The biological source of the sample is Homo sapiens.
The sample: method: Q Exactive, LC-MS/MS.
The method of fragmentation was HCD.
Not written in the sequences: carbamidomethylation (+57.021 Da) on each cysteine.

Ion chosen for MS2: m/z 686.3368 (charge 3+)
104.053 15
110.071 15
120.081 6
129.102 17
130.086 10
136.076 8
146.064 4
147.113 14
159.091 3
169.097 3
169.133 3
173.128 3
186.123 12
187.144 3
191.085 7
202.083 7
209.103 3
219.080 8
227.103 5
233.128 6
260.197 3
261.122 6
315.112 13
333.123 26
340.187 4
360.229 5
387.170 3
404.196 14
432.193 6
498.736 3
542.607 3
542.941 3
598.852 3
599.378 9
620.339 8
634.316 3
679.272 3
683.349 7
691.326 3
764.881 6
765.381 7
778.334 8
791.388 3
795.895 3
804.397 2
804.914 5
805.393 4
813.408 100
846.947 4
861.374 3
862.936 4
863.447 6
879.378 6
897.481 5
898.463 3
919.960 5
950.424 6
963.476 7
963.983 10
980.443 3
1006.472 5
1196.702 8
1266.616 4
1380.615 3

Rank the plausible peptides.
MSNVPYVMNRGSTPYGGVK
Match probability: 0.99
Alternative assignments: -

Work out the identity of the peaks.
104.05 = imm(M); 129.10 = y1-H2O; 130.09 = y1-NH3; 136.08 = imm(Y); 147.11 = y1; 191.09 = a2; 202.08 = int SN; 219.08 = b2; 233.13 = int PY-CO; 261.12 = int PY; 315.11 = b3-H2O; 333.12 = b3; 360.23 = y4; 404.20 = a4; 432.19 = b4; 620.34 = y6; 683.35 = y13 2+; 764.88 = y14 2+; 765.38 = y14 2+ iso1; 804.40 = y15-H2O 2+; 813.41 = y15 2+; 862.94 = y16 2+; 919.96 = y17 2+; 963.48 = y18 2+; 963.98 = y18 2+ iso1; 1266.62 = y12

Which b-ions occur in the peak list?
b2, b3 and b4.